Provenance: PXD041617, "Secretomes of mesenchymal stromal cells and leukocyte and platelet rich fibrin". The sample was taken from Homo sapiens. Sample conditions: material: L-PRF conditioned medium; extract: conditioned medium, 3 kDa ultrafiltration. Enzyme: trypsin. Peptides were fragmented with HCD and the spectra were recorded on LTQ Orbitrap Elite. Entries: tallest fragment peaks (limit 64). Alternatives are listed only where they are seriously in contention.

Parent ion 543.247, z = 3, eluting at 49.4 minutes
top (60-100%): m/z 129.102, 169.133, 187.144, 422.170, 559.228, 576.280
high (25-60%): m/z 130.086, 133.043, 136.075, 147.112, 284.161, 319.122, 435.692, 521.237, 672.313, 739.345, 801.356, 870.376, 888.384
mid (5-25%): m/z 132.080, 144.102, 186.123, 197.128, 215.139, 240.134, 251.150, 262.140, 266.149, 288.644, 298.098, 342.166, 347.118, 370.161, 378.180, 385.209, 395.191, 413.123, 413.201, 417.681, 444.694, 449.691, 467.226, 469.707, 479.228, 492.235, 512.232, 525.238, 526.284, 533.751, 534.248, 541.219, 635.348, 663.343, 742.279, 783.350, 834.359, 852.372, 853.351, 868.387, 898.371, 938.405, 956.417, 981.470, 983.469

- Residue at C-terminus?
  K (lysine).

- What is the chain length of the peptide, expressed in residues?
  13 residues.

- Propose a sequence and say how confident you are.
  1. C[Carbamidomethyl]WDGKLEYPTC[Carbamidomethyl]AK (99%)

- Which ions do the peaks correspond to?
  {"129.102": "y1-H2O", "130.086": "y1-NH3", "133.043": "a1", "136.075": "immonium Y", "147.112": "y1", "288.644": "y5^2", "319.122": "a2", "347.118": "b2", "378.180": "y3", "479.228": "y4", "576.280": "y5", "739.345": "y6", "868.387": "y7", "981.470": "y8"}

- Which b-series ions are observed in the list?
  b2.

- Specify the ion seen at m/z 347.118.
  The ion observed at m/z 347.118 is b2. It represents the first 2 residues (CW), charge 1+.